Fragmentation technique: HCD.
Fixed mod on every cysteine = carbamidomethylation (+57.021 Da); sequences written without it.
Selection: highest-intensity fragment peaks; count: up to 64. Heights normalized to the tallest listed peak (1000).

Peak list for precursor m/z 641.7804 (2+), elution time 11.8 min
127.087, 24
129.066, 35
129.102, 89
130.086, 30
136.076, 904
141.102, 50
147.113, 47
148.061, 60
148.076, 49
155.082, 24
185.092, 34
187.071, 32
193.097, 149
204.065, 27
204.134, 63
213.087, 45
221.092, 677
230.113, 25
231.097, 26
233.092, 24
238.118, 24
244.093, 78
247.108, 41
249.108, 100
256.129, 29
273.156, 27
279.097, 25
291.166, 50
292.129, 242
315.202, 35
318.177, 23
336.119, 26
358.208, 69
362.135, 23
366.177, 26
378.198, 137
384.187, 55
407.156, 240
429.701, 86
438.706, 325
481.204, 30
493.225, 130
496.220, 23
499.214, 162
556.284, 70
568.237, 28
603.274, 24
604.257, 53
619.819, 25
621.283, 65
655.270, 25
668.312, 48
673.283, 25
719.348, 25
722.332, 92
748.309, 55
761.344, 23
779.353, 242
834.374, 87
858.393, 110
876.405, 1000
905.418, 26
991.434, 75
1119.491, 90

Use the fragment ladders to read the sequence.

At charge 2+, a precursor m/z of 641.7804 gives a neutral mass of 1281.546 Da.

The y series is read from the C-terminus and starts from water plus a proton (19.018):
y1 147.113: +128.095 = K
y2 204.134: +57.021 = G
y3 291.166: +87.032 = S
y4 378.198: +87.032 = S
y5 493.225: +115.027 = D
y6 621.283: +128.058 = Q
y7 722.332: +101.049 = T
y8 779.353: +57.021 = G
y9 876.405: +97.052 = P
y10 991.434: +115.029 = D
y(n) 1119.491: +128.057 = perhaps Q, or A + G (order unknown)
From the last y ion to the whole peptide (MH+): 163.06 = Y

The b ions, taken from the N-terminus, build up from a proton (1.007):
b2 221.092: +220.085 = perhaps G + Y (order unknown)
b3 292.129: +71.037 = A
b4 407.156: +115.027 = D

Between the cleavages of b 221.092 and y 1119.491, by the precursor mass: 57.02 = G

Matched to YGADPGTQDSSGK, 1281.547 Da calc.

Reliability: almost certain, 99%
Interpreted peaks: int(PG-CO) = 127.09; int(GA) = 129.07; y1-H2O = 129.10; y1-NH3 = 130.09; imm Y = 136.08; y1 = 147.11; int(PG) = 155.08; int(DP-CO) = 185.09; int(AD) = 187.07; a2 = 193.10; y2 = 204.13; int(DP) = 213.09; b2 = 221.09; int(TQ) = 230.11; int(PGT-H2O) = 238.12; int(QD) = 244.09; int(PGT) = 256.13; y3-H2O = 273.16; y3 = 291.17; b3 = 292.13; y4 = 378.20; int(PGTQ) = 384.19; b4 = 407.16; y9-H2O²⁺ = 429.70; y9²⁺ = 438.71; y5 = 493.23; y10²⁺ = 496.22; int(PGTQD) = 499.21; y6-H2O = 603.27; y6-NH3 = 604.26; y6 = 621.28; y7 = 722.33; y8-H2O = 761.34; y8 = 779.35; y9-H2O = 858.39; y9 = 876.41; y10 = 991.43; y12 = 1119.49